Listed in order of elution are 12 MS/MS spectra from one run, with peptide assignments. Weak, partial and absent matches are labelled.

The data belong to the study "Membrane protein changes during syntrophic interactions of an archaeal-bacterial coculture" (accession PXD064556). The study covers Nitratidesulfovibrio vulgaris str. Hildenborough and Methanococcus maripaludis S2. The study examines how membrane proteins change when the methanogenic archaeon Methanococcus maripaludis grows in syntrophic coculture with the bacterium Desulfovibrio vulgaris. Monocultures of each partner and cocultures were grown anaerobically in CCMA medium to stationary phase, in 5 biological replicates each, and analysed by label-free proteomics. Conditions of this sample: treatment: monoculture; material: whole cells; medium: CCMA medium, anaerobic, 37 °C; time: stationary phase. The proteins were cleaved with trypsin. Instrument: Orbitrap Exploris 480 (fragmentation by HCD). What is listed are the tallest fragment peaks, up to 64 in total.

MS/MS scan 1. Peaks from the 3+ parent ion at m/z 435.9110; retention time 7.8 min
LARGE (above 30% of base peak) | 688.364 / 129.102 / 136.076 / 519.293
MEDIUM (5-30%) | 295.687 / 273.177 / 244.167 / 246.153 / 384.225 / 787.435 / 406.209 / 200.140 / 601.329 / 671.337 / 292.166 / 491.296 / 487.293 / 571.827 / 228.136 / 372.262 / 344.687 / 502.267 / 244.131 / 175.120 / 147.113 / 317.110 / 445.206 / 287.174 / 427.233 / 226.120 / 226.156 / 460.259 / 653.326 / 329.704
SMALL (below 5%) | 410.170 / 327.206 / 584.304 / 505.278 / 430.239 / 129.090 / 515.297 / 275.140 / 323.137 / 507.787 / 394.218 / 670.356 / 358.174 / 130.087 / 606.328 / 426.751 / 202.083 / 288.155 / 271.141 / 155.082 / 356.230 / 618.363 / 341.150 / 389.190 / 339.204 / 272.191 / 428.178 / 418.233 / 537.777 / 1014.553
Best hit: YKNIVSNDKPK - near certain, 99%
Monoisotopic mass: 1304.7089 Da
Error: +1.8 ppm
Precursor neutral mass: 1304.711 Da
Matched peaks:
mz,ion
147.113,y1
244.167,y2
372.262,y3
487.293,y4
601.329,y5
688.364,y6
344.687,y6^2
787.435,y7
394.218,y7^2
1014.553,y9
507.787,y9^2
571.827,y10^2
292.166,b2
406.209,b3
519.293,b4
618.363,b5
129.102,y1-H2O
130.087,y1-NH3
226.156,y2-H2O
584.304,y5-NH3
670.356,y6-H2O
671.337,y6-NH3
275.140,b2-NH3
389.190,b3-NH3
502.267,b4-NH3
491.296,a4
430.239,p-NH3^3
200.140,NI-CO internal
202.083,SN internal
228.136,NI internal
244.131,DK internal
317.110,SND internal
327.206,NIV internal
356.230,KNI internal
358.174,NDK internal
445.206,SNDK internal
136.076,immonium Y

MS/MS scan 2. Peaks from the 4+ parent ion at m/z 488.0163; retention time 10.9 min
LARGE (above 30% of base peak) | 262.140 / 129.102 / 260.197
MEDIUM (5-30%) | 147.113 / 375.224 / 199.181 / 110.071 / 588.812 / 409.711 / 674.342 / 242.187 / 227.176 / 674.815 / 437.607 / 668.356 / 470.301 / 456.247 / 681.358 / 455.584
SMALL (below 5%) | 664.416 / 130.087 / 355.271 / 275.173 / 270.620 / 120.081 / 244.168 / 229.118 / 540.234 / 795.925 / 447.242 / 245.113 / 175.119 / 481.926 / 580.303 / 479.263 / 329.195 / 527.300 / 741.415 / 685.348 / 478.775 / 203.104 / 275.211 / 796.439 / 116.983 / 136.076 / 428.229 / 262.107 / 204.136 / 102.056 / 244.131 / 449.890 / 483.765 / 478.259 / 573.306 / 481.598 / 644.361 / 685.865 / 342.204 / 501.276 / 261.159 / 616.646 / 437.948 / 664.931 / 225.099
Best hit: KTEAAIGDRPHVFVSGHK - very likely, 90%
Monoisotopic mass: 1948.0279 Da
Error: +4.2 ppm
Precursor neutral mass: 1948.036 Da
Matched peaks:
mz,ion
147.113,y1
428.229,y4
527.300,y5
668.356,y12^2
795.925,y15^2
501.276,b5
588.812,b11^2
129.102,y1-H2O
130.087,y1-NH3
447.242,y8-NH3^2
580.303,b11-NH3^2
483.765,p-NH3^4
102.056,immonium E
110.071,immonium H
120.081,immonium F

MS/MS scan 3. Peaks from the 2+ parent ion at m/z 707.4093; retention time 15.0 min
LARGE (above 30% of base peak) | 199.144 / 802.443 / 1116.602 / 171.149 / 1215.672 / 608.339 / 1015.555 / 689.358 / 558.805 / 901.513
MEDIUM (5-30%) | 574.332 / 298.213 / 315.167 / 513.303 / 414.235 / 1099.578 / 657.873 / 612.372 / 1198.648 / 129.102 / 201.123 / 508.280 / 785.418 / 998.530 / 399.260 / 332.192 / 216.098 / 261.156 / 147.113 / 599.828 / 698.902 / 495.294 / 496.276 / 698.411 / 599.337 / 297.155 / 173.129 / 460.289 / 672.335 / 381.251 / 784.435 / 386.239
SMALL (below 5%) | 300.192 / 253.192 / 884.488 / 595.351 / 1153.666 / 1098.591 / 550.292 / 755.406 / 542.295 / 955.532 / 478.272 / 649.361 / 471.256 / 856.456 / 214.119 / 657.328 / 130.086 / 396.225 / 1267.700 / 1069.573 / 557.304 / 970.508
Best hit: VVVTNVIDNKANK - near certain, 99%
Monoisotopic mass: 1412.7987 Da
Error: +3.8 ppm
Precursor neutral mass: 1412.804 Da
Matched peaks:
mz,ion
147.113,y1
261.156,y2
332.192,y3
460.289,y4
574.332,y5
689.358,y6
802.443,y7
901.513,y8
1015.555,y9
508.280,y9^2
1116.602,y10
558.805,y10^2
1215.672,y11
608.339,y11^2
657.873,y12^2
199.144,b2
298.213,b3
399.260,b4
513.303,b5
612.372,b6
1153.666,b11
1267.700,b12
129.102,y1-H2O
130.086,y1-NH3
315.167,y3-NH3
557.304,y5-NH3
672.335,y6-NH3
784.435,y7-H2O
785.418,y7-NH3
884.488,y8-NH3
998.530,y9-NH3
1098.591,y10-H2O
1099.578,y10-NH3
550.292,y10-NH3^2
1198.648,y11-NH3
599.337,y11-H2O^2
599.828,y11-NH3^2
649.361,y12-NH3^2
381.251,b4-H2O
495.294,b5-H2O
496.276,b5-NH3
595.351,b6-NH3
171.149,a2
173.129,VT-CO internal
201.123,VT internal
214.119,NV internal
216.098,TN internal
300.192,VVT internal
414.235,VVTN internal
471.256,IDNK internal

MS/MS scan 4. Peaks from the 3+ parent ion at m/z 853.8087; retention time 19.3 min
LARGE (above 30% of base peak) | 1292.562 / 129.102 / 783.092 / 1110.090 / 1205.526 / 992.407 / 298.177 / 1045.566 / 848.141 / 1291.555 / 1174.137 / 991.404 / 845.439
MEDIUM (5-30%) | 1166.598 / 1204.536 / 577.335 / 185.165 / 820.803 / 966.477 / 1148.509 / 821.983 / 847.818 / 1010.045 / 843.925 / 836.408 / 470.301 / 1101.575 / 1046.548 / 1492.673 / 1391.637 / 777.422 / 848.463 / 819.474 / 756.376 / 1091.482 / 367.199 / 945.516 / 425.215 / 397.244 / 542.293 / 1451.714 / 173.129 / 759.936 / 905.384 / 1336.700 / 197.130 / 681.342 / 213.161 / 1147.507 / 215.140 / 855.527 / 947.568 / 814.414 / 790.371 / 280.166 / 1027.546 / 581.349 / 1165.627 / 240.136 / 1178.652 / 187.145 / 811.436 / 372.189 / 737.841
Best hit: VLKEAEELEKNDTLKNKPLYGK - near certain, 99%
Monoisotopic mass: 2558.3956 Da
Error: +3.4 ppm
Precursor neutral mass: 2558.404 Da
Matched peaks:
mz,ion
367.199,y3
577.335,y5
819.474,y7
947.568,y8
581.349,y10^2
759.936,y13^2
945.516,y16^2
1010.045,y17^2
1045.566,y18^2
1110.090,y19^2
1174.137,y20^2
783.092,y20^3
213.161,b2
470.301,b4
1178.652,b20^2
129.102,y1-H2O
1101.575,y19-NH3^2
1165.627,y20-NH3^2
185.165,a2
847.818,p-H2O^3
848.141,p-NH3^3
Another precursor seems to contribute: KQDGISLGLDSGSTTTK (2+, m/z 854.45): b3 372.189, b5 542.293, y7 681.342, y10 966.477, b10 1027.546, y12 1166.598, y14 1336.700

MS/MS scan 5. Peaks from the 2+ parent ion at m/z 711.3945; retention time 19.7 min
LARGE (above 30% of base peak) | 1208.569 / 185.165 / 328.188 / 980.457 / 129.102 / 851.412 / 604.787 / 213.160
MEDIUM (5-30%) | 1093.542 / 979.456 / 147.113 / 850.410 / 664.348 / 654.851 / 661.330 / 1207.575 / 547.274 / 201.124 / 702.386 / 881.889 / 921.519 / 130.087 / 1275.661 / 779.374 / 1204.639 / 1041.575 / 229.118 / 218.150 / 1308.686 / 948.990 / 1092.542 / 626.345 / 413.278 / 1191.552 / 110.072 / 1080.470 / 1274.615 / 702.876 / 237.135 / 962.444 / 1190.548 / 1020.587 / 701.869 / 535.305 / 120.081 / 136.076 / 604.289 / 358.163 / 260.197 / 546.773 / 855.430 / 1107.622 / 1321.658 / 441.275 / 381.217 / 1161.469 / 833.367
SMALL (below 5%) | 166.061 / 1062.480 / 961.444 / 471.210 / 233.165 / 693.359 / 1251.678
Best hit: IGGSSVAERLAYAK - near certain, 99%
Monoisotopic mass: 1420.7674 Da
Error: +4.9 ppm
Precursor neutral mass: 1420.774 Da
Matched peaks:
mz,ion
147.113,y1
218.150,y2
381.217,y3
921.519,y8
1020.587,y9
1107.622,y10
1251.678,y12
626.345,y12^2
1308.686,y13
654.851,y13^2
1041.575,b11
1204.639,b12
1275.661,b13
129.102,y1-H2O
130.087,y1-NH3
201.124,y2-NH3
702.386,p-H2O^2
702.876,p-NH3^2
136.076,immonium Y

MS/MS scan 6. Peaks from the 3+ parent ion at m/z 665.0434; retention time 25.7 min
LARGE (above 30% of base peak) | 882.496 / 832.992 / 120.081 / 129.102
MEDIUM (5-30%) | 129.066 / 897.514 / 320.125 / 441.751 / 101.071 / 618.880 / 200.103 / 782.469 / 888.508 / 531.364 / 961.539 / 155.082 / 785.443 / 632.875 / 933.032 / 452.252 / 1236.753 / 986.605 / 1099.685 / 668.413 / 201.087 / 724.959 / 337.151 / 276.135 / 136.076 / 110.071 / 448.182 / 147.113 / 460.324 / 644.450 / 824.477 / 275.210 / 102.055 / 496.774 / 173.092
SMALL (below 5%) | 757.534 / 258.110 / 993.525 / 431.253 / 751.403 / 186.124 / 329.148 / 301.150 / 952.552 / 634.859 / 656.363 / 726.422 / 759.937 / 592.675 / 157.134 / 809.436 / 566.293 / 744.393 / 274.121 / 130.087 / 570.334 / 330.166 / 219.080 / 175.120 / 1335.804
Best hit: AGAETDIVHINDLIAGKKK - near certain, 99%
Monoisotopic mass: 1992.1004 Da
Error: +4.0 ppm
Precursor neutral mass: 1992.108 Da
Matched peaks:
mz,ion
147.113,y1
275.210,y2
460.324,y4
531.364,y5
644.450,y6
757.534,y7
986.605,y9
1099.685,y10
1236.753,y11
618.880,y11^2
1335.804,y12
668.413,y12^2
724.959,y13^2
782.469,y14^2
832.992,y15^2
897.514,y16^2
933.032,y17^2
961.539,y18^2
129.066,b2
200.103,b3
329.148,b4
129.102,y1-H2O
130.087,y1-NH3
824.477,y15-NH3^2
888.508,y16-H2O^2
952.552,y18-H2O^2
101.071,a2
301.150,a4
173.092,AE-CO internal
186.124,GK internal
201.087,AE internal
258.110,GAE internal
330.166,TDI internal
102.055,immonium E
110.071,immonium H

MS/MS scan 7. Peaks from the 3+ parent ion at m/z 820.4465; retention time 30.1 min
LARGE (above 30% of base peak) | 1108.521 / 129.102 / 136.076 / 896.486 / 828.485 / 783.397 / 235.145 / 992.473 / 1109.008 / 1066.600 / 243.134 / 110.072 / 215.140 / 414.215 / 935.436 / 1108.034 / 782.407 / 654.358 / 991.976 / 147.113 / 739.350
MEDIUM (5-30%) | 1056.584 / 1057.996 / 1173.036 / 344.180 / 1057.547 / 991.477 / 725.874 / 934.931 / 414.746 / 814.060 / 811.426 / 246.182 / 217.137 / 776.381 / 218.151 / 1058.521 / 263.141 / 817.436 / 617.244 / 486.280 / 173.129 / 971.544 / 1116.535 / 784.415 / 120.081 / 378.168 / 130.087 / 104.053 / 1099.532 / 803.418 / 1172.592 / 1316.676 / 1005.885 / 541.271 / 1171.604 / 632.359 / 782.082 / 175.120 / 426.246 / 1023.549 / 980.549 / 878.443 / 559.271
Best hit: LYHPIKEVYSYGIIELDAHAK - very likely, 90%
Monoisotopic mass: 2458.2896 Da
Error: +11.4 ppm
Precursor neutral mass: 2458.318 Da
Matched peaks:
mz,ion
147.113,y1
218.151,y2
426.246,y4
541.271,y5
654.358,y6
783.397,y7
896.486,y8
1066.600,y10
1316.676,y12
1023.549,y18^2
414.215,b3
980.549,b8
725.874,b12^2
782.407,b13^2
129.102,y1-H2O
130.087,y1-NH3
110.072,immonium H
136.076,immonium Y

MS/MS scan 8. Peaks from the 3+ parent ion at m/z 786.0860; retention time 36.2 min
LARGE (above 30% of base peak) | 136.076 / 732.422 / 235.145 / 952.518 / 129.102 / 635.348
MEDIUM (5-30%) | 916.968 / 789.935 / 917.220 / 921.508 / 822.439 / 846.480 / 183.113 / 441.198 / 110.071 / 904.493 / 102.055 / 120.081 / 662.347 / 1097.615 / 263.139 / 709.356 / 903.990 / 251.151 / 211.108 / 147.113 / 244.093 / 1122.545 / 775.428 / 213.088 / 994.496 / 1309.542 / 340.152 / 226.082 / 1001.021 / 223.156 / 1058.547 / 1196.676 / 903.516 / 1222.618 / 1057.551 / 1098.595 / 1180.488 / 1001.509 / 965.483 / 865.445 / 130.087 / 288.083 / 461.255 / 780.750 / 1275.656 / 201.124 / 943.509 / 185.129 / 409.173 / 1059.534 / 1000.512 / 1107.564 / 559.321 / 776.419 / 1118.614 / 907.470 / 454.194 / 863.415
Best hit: HLIETDLVLTVQEDITNM(+15.99)KK - very likely, 90%
Monoisotopic mass: 2355.2356 Da
Error: +0.3 ppm
Precursor neutral mass: 2355.236 Da
Matched peaks:
mz,ion
147.113,y1
865.445,y7
994.496,y8
1122.545,y9
251.151,b2
709.356,b6
822.439,b7
921.508,b8
461.255,b8^2
129.102,y1-H2O
130.087,y1-NH3
1058.547,y9-CH4SO
559.321,b10-H2O^2
223.156,a2
102.055,immonium E
110.071,immonium H

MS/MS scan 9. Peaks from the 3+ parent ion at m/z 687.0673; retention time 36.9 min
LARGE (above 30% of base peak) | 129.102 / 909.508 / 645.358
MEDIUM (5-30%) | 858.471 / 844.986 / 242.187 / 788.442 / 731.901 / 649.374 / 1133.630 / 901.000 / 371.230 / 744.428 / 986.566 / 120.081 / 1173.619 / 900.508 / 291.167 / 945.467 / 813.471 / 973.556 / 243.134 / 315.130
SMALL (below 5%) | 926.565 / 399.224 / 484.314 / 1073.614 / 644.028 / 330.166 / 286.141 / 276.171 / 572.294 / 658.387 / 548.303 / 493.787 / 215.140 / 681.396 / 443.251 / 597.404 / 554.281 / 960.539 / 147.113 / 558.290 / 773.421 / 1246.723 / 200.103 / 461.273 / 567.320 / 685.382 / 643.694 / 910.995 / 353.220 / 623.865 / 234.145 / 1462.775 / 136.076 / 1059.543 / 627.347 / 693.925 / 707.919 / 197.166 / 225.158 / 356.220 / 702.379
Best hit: LKELLSEIFKNVPSGLGSK - near certain, 99%
Monoisotopic mass: 2058.1725 Da
Error: +3.7 ppm
Precursor neutral mass: 2058.180 Da
Matched peaks:
mz,ion
147.113,y1
234.145,y2
291.167,y3
461.273,y5
548.303,y6
645.358,y7
744.428,y8
858.471,y9
986.566,y10
493.787,y10^2
1133.630,y11
567.320,y11^2
1246.723,y12
623.865,y12^2
731.901,y14^2
788.442,y15^2
844.986,y16^2
909.508,y17^2
973.556,y18^2
242.187,b2
371.230,b3
484.314,b4
597.404,b5
813.471,b7
926.565,b8
658.387,b11^2
707.919,b12^2
129.102,y1-H2O
627.347,y7-H2O
900.508,y17-H2O^2
901.000,y17-NH3^2
225.158,b2-NH3
353.220,b3-H2O
649.374,b11-H2O^2
681.396,p-NH3^3
215.140,EL-CO internal
243.134,EL internal
276.171,FK internal
330.166,LSE internal
356.220,ELL internal
443.251,ELLS internal
120.081,immonium F

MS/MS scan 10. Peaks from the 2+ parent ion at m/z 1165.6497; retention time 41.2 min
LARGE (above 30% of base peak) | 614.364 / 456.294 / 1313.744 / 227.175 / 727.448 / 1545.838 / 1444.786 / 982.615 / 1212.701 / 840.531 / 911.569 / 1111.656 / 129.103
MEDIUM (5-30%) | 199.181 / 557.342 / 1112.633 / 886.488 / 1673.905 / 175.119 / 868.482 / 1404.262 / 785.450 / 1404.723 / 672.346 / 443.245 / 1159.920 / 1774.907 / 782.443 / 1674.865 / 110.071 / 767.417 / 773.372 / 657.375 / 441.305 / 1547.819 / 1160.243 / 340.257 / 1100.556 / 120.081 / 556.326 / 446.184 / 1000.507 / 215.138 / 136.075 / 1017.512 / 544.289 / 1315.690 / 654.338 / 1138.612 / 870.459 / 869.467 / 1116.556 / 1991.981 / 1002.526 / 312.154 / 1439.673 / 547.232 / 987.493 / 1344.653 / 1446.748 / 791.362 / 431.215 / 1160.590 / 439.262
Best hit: ILITDTQTMTTEAALLGTPALR - likely, 75%; or ILITDTQTMTTEAAILGTPALR - long shot, 10%
The I/L forms fit the peaks equally well.
Precursor neutral mass: 2329.285 Da
Matched peaks for the first candidate:
mz,ion
175.119,y1
456.294,y4
557.342,y5
614.364,y6
727.448,y7
840.531,y8
911.569,y9
982.615,y10
1111.656,y11
1212.701,y12
1313.744,y13
1444.786,y14
1545.838,y15
1673.905,y16
227.175,b2
340.257,b3
441.305,b4
556.326,b5
657.375,b6
785.450,b7
886.488,b8
439.262,y4-NH3
987.493,y19-NH3^2
868.482,b8-H2O
869.467,b8-NH3
1000.507,b9-NH3
1100.556,b10-H2O
199.181,a2
215.138,IT internal
431.215,ITDT internal

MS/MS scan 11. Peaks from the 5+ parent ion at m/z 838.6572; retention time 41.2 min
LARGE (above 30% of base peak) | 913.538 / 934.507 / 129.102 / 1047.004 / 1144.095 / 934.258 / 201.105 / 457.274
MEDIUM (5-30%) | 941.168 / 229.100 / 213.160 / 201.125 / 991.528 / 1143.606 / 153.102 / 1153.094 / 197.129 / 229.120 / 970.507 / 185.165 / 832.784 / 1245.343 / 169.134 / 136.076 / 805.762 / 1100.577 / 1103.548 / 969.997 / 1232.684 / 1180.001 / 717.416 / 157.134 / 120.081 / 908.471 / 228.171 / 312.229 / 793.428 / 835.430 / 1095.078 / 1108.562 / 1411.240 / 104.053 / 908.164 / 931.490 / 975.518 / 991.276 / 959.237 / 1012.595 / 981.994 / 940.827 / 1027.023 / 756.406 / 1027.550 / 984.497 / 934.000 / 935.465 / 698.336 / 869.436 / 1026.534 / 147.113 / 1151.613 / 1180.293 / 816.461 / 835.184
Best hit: IDPMPVITGDVKYPSDLNEKFEKLNIGYVPVDALSIAK - toss-up, 60%
Precursor neutral mass: 4188.250 Da
Matched peaks:
mz,ion
147.113,y1
717.416,y7
913.538,y9
457.274,y9^2
1012.595,y10
1232.684,y12
229.120,b2
129.102,y1-H2O
969.997,b18-NH3^2
201.125,a2
104.053,immonium M
120.081,immonium F
136.076,immonium Y

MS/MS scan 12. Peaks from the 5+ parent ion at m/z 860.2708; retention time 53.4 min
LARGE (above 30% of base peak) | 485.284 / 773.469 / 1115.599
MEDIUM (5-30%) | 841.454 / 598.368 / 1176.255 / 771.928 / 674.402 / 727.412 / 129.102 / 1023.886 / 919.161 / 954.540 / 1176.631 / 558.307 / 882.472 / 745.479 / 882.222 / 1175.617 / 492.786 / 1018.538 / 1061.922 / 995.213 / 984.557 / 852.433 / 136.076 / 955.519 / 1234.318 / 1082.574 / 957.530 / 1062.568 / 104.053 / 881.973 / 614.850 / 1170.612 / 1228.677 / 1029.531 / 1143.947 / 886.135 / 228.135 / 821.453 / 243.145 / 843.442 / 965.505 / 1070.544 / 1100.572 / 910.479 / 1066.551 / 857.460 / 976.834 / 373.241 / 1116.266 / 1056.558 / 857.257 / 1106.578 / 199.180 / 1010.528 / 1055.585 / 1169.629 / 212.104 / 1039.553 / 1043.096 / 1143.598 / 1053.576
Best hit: ILRYQVPGGMLSNLVSQLKEQGALDKFEEVLNEIPNVR - very likely, 90%
Monoisotopic mass: 4296.2940 Da
Error: +5.5 ppm
Precursor neutral mass: 4296.318 Da
Matched peaks:
mz,ion
485.284,y4
243.145,y4^2
598.368,y5
727.412,y6
841.454,y7
954.540,y8
1100.572,y19^2
886.135,y23^3
919.161,y24^3
1023.886,y27^3
1175.617,y32^3
674.402,b5
773.469,b6
984.557,b9
492.786,b9^2
1115.599,b10
558.307,b10^2
614.850,b11^2
771.928,b14^2
1169.629,b21-NH3^2
199.180,a2
212.104,PN internal
228.135,QV internal
104.053,immonium M
136.076,immonium Y